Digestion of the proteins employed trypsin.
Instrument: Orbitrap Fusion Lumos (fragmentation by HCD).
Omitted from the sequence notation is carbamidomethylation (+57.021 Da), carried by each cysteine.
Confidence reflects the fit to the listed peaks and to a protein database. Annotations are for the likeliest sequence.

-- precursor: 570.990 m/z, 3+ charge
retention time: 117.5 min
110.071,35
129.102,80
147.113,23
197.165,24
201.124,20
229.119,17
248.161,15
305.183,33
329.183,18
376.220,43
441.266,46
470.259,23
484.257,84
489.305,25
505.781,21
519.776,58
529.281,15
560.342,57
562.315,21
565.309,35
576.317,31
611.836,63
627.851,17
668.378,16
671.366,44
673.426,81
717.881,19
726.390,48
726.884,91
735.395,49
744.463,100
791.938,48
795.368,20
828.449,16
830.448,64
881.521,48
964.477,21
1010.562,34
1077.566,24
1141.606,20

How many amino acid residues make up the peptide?
The peptide has 16 residues.

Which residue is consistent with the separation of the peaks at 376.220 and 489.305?
Gap 113.085: leucine or isoleucine (L/I), residue mass 113.084.

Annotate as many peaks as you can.
  147.113 y1
  248.161 y2
  305.183 y3
  376.220 y4
  489.305 y5
  560.342 y6
  673.426 y7
  744.463 y8
  881.521 y9
  441.266 y9^2+
  1010.562 y10
  505.781 y10^2+
  1141.606 y11
  627.851 y12^2+
  671.366 y13^2+
  735.395 y14^2+
  791.938 y15^2+
  830.448 b7
  484.257 b8^2+
  519.776 b9^2+
  576.317 b10^2+
  611.836 b11^2+
  668.378 b12^2+
  129.102 y1-H2O
  726.390 y14-H2O^2+
  726.884 y14-NH3^2+
  201.124 internal SL
  329.183 internal IQS
  110.071 H immonium

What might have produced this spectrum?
{"KIQSLMEHALAIAGTK": "99%"}

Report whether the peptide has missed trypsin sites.
Uncut after K1; total 1.

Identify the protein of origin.
Vitellogenin-1 (vit-1, P55155), residues 386 to 401; it is shared, with other genes numbering 1.